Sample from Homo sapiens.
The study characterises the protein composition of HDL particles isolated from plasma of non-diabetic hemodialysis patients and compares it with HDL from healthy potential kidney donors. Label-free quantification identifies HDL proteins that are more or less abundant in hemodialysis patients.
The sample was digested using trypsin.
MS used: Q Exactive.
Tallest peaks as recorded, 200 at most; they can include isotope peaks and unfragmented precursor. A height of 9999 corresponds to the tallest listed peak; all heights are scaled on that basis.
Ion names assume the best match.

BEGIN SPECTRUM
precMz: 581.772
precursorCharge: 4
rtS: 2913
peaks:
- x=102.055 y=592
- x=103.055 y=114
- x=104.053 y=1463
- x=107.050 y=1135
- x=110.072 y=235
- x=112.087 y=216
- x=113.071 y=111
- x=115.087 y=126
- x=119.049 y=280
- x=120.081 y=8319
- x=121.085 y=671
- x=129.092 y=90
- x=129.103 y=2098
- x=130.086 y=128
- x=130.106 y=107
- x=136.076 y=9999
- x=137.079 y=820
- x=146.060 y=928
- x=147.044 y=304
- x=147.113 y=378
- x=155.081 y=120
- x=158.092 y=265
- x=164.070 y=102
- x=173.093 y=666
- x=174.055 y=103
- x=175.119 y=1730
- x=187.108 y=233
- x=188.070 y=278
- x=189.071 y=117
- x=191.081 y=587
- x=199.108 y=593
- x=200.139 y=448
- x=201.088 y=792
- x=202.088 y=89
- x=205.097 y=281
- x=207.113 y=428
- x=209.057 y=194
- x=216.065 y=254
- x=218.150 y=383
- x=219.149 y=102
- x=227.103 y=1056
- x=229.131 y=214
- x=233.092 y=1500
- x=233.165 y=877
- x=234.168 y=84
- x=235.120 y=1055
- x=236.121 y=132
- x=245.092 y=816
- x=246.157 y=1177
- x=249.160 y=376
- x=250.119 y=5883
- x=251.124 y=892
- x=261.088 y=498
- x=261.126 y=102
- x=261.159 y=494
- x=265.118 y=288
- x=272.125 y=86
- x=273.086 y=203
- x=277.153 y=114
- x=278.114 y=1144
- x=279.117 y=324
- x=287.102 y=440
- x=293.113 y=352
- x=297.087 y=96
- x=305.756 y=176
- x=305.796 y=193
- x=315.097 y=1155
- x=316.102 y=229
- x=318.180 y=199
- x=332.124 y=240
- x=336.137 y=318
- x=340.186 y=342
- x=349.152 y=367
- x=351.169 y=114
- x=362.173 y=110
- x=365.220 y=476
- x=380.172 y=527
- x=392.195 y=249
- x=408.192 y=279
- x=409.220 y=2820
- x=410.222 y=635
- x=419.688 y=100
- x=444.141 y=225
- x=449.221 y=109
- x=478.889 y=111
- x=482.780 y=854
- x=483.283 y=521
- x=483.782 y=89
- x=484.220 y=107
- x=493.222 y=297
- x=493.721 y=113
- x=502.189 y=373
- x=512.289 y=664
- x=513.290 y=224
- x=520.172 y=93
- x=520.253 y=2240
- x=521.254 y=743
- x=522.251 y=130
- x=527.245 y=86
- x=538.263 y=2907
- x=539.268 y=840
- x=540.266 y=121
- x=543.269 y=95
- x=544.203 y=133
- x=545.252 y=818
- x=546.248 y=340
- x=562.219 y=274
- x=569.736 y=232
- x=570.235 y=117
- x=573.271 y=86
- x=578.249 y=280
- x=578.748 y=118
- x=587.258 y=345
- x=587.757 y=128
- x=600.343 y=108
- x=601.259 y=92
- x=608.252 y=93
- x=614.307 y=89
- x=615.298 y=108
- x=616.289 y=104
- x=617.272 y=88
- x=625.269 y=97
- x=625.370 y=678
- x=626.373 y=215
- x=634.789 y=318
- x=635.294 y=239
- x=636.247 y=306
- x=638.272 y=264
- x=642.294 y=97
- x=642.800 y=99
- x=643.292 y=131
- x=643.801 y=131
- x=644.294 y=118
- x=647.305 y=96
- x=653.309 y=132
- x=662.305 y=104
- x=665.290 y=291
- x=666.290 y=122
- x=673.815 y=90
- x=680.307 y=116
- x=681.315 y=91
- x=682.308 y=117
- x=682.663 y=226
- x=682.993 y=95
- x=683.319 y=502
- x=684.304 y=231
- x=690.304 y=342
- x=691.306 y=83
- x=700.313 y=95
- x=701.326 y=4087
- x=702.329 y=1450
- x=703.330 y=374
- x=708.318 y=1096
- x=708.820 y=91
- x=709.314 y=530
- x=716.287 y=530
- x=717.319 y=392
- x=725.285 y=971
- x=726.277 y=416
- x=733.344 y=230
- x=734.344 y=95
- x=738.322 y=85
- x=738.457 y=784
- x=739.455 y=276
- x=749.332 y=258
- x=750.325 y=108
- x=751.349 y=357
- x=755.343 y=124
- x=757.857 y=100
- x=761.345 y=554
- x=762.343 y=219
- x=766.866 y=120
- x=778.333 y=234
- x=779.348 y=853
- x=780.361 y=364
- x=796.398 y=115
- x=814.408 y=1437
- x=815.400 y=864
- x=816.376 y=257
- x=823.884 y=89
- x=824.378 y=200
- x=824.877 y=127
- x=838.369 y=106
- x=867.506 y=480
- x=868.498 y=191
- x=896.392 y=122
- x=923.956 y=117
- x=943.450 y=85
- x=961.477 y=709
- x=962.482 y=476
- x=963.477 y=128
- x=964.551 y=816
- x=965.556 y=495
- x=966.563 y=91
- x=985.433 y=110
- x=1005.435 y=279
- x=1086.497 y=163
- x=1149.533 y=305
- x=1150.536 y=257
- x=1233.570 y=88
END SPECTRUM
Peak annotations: 175.119 -> y1, 246.157 -> y2, 409.220 -> y3, 562.219 -> y4, 725.285 -> y5, 838.369 -> y6, 419.688 -> y6²⁺, 985.433 -> y7, 493.222 -> y7²⁺, 587.258 -> y9²⁺, 643.801 -> y10²⁺, 766.866 -> y12²⁺, 824.378 -> y13²⁺, 278.114 -> b2, 349.152 -> b3, 158.092 -> y1-NH3, 229.131 -> y2-NH3, 392.195 -> y3-NH3, 484.220 -> y7-H2O²⁺, 578.249 -> y9-H2O²⁺, 634.789 -> y10-H2O²⁺, 708.318 -> y11-H2O²⁺, 757.857 -> y12-H2O²⁺, 261.088 -> b2-NH3, 332.124 -> b3-NH3, 250.119 -> a2, 173.093 -> int AE-CO, 189.071 -> int GM, 200.139 -> int AK, 201.088 -> int AE, 233.165 -> int FL-CO, 249.160 -> int LY-CO, 251.124 -> int MF-CO, 261.159 -> int FL, 272.125 -> int AEA, 277.153 -> int LY, 279.117 -> int MF, 318.180 -> int FLG, 336.137 -> int GMF, 362.173 -> int DVF, 449.221 -> int FLGM, 102.055 -> immonium E, 104.053 -> immonium M, 112.087 -> immonium R-NH3, 120.081 -> immonium F, 136.076 -> immonium Y, 121.085 -> immonium F M+1, 137.079 -> immonium Y M+1, 234.168 -> int FL-CO M+1, 410.222 -> y3 M+1, 493.721 -> y7²⁺ M+1, 578.748 -> y9-H2O²⁺ M+1, 587.757 -> y9²⁺ M+1, 635.294 -> y10-H2O²⁺ M+1, 708.820 -> y11-H2O²⁺ M+1, 824.877 -> y13²⁺ M+1
Peptide call: NYAEAKDVFLGMFLYEYAR plus an aluminium ion in place of three protons (+23.958 Da), site not determined, 90%
Neutral mass: 2323.059 Da